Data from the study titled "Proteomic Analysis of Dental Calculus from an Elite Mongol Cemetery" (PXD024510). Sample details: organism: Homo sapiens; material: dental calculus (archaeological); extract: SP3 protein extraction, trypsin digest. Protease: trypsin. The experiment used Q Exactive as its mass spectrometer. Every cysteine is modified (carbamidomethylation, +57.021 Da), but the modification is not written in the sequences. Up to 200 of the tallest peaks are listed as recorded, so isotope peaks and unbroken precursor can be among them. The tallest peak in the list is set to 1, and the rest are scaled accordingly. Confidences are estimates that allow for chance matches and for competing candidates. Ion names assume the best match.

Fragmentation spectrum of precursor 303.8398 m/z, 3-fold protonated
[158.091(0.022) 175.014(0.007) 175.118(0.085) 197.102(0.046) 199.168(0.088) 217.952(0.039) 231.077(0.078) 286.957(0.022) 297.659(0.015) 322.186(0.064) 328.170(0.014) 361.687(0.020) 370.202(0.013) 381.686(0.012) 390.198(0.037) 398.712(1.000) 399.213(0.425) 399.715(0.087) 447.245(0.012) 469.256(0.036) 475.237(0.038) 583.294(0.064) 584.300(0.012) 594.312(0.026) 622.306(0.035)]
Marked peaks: 158.09 [y1-NH3] | 175.12 [y1] | 322.19 [y2] | 328.17 [int GRN] | 361.69 [y5-NH3(2+)] | 370.20 [y5(2+)] | 390.20 [y6-NH3(2+)] | 398.71 [y6(2+)] | 399.21 [y6(2+) iso1] | 399.72 [y6(2+) iso2] | 469.26 [y3] | 475.24 [int GRNF] | 583.29 [y4] | 584.30 [y4 iso1]
Match: IGRNFFR [very high]
Modified residues: none
Chemical formula: C42H64N14O9
Calculated mass: 908.4981 Da
Precursor error: -0.5 ppm
Share of listed intensity explained: 83%
Cleavages seen: 6 of 6
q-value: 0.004
Observed mass: 908.498 Da
Order not fixed by the main ion series: none